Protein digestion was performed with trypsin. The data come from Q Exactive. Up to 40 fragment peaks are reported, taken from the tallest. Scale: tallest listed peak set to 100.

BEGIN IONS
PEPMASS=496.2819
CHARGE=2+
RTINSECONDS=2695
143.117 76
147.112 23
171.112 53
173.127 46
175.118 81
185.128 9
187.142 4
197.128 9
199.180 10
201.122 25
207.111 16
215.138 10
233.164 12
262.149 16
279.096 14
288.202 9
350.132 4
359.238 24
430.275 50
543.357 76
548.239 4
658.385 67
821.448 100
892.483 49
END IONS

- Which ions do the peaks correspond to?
  143.12 -> a2+, 171.11 -> b2+, 175.12 -> y1+, 185.13 -> int. LA, 279.10 -> int. YD, 288.20 -> y2+, 350.13 -> int. AYD, 359.24 -> y3+, 430.28 -> y4+, 543.36 -> y5+, 658.39 -> y6+, 821.45 -> y7+, 892.48 -> y8+

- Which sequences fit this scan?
  VAYDLAAIR
How sure: very high, 99%
Also possible: none

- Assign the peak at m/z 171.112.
  The peak at m/z 171.112 is assigned to b2+, which represents the first 2 residues (VA), charge 1+.

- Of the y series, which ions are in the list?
  y1, y2, y3, y4, y5, y6, y7 and y8.

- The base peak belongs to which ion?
  At m/z 821.448 the ion is y7+, which denotes the last 7 residues (YDLAAIR), charge 1+.

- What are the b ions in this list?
  b2.